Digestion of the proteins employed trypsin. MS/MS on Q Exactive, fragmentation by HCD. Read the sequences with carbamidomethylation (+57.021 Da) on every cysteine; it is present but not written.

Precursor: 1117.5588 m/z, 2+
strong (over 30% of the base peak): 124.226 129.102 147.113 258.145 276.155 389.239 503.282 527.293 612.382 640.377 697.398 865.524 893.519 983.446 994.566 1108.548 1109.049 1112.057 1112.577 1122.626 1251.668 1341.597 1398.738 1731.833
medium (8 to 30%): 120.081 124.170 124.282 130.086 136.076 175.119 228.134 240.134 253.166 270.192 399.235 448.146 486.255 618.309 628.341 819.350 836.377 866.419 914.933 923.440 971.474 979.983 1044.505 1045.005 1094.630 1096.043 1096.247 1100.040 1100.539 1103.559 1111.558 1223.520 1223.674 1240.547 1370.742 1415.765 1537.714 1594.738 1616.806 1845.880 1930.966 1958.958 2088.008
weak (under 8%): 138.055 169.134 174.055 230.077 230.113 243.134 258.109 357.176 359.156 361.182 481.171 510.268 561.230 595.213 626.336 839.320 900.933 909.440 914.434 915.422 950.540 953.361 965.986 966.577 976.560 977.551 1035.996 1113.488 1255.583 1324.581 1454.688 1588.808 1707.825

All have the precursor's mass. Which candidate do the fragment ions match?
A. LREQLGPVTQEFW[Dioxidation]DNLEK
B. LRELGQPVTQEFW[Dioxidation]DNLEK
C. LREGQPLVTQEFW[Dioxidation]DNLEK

(A)

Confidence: fairly confident
Peaks accounted for: 120.081 (Imm-F), 129.102 (y1-H2O), 130.086 (y1-NH3), 147.113 (y1), 228.134 (int. NL), 230.077 (int. DN), 230.113 (int. TQ), 243.134 (int. LE), 253.166 (b2-NH3), 258.109 (int. EQ), 258.145 (y2-H2O), 270.192 (b2), 276.155 (y2), 357.176 (int. NLE), 359.156 (int. TQE), 389.239 (y3), 399.235 (b3), 448.146 (int. W[Dioxidation]DN), 481.171 (int. FW[Dioxidation]D), 486.255 (y4-NH3), 503.282 (y4), 510.268 (b4-NH3), 527.293 (b4), 561.230 (int. W[Dioxidation]DNL), 595.213 (int. FW[Dioxidation]DN), 612.382 (a5), 618.309 (y5), 626.336 (b11++), 640.377 (b5), 697.398 (b6), 819.350 (y6-NH3), 836.377 (y6), 865.524 (a8), 866.419 (b14++), 893.519 (b8), 909.440 (y15-H2O++), 914.434 (b15-H2O++), 914.933 (b15-NH3++), 923.440 (b15++), 966.577 (a9), 971.474 (b16-NH3++), 976.560 (b9-H2O), 979.983 (b16++), 983.446 (y7), 994.566 (b9), 1035.996 (b17-NH3++), 1044.505 (b17++), 1045.005 (b17++ iso1), 1094.630 (a10), 1108.548 (precursor-H2O++), 1109.049 (precursor-NH3++), 1122.626 (b10), 1223.520 (y9-NH3), 1223.674 (a11), 1240.547 (y9), 1251.668 (b11), 1341.597 (y10), 1370.742 (a12), 1398.738 (b12), 1537.714 (y12), 1588.808 (a13), 1594.738 (y13), 1616.806 (b13), 1707.825 (y14), 1731.833 (b14), 1845.880 (b15), 1930.966 (a16), 1958.958 (b16), 2088.008 (b17)